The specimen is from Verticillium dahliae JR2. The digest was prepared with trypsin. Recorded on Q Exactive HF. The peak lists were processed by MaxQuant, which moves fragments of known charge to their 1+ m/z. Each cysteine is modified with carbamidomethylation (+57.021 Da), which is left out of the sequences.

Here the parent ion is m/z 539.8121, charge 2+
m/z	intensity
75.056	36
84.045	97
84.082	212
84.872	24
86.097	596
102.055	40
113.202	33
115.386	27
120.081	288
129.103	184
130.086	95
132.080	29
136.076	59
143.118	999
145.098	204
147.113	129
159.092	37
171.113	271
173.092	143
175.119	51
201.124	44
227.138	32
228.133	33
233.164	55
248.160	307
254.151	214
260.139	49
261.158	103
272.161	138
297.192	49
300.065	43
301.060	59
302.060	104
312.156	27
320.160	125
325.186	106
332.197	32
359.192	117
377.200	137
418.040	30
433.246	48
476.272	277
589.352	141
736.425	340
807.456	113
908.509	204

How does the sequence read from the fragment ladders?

Precursor m/z 539.8121 at 2+ works out to 1077.610 Da neutral mass.

Here is the y series, read from the C-terminus and starting from water plus a proton (19.018):
y1 147.113: +128.095 = K
y2 248.160: +101.047 = T
y3 377.200: +129.040 = E
y4 476.272: +99.072 = V
y5 589.352: +113.080 = L/I
y6 736.425: +147.073 = F
y7 807.456: +71.031 = A
y8 908.509: +101.053 = T
Delta (MH+ - last y): 170.11 = possibly A + V, or G + L/I (order not shown)

The b-ion series, read from the N-terminus, with a start of 1.007 (one proton):
b2 171.113: +170.106 = possibly A + V, or G + L/I (order not shown)
b3 272.161: +101.048 = T

These steps get as far as [170.106 Da]TAFLVETK, leaving the gaps open. Any L could be I.

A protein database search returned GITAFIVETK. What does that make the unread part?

170.106 Da is GI, whose residues add up to 170.106.
Its calculated mass is 1077.607 Da, and the precursor gives 1077.610.

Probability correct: 0.99
Assigned peaks: y1 +K at 147.11 | y2 +T at 248.16 | y3 +E at 377.20 | y4 +V at 476.27 | y5 +I at 589.35 | y6 +F at 736.43 | y7 +A at 807.46 | y8 +T at 908.51 | b2 +GI at 171.11 | b3 +T at 272.16 | y1-H2O at 129.10 | y1-NH3 at 130.09 | y3-H2O at 359.19 | b3-H2O at 254.15 | b4-H2O at 325.19 | a2 at 143.12 | internal-TA-CO at 145.10 | internal-TA at 173.09 | internal-FI-CO at 233.16 | internal-FI at 261.16 | internal-TAF at 320.16 | internal-AFI at 332.20 | internal-ITAF at 433.25 | immonium E-H2O at 84.05 | immonium K-NH3 at 84.08 | immonium L/I at 86.10 | immonium E at 102.06 | immonium F at 120.08